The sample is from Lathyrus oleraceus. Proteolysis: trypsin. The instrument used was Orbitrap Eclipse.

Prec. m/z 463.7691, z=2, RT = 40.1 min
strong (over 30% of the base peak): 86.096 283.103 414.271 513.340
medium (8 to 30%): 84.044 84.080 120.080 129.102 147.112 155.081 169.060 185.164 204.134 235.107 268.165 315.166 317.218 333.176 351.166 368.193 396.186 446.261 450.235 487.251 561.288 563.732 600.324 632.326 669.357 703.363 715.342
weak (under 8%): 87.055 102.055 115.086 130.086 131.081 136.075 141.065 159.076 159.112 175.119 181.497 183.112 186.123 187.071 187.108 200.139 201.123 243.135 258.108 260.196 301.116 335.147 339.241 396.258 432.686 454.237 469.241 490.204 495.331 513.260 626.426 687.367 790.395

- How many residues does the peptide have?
  The peptide has 9 residues.

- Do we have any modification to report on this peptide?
  No, none.

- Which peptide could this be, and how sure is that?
  EGNIVPGIK (near certain, 99%)

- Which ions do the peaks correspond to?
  {"immonium E-18": 84.044, "immonium K-17": 84.080, "immonium L/I": 86.096, "immonium N": 87.055, "a1": 102.055, "y1-18": 129.102, "y1-17": 130.086, "y1": 147.112, "a2": 159.076, "b2-18": 169.060, "b2": 187.071, "y2": 260.196, "int PGI": 268.165, "b3-18": 283.103, "b3": 301.116, "y3": 317.218, "b4-18": 396.186, "y4-18": 396.258, "y4": 414.271, "b5": 513.260, "y5": 513.340, "y6": 626.426}

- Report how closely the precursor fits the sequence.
  The calculated value is m/z 463.7689, and the resulting error is +0.4 ppm.

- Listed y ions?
  y1, y2, y3, y4, y5 and y6.

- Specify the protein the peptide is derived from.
  Fructose-bisphosphate aldolase (KIW84_065976, A0A9D4WGV9, Pisum sativum), residues 130 to 138.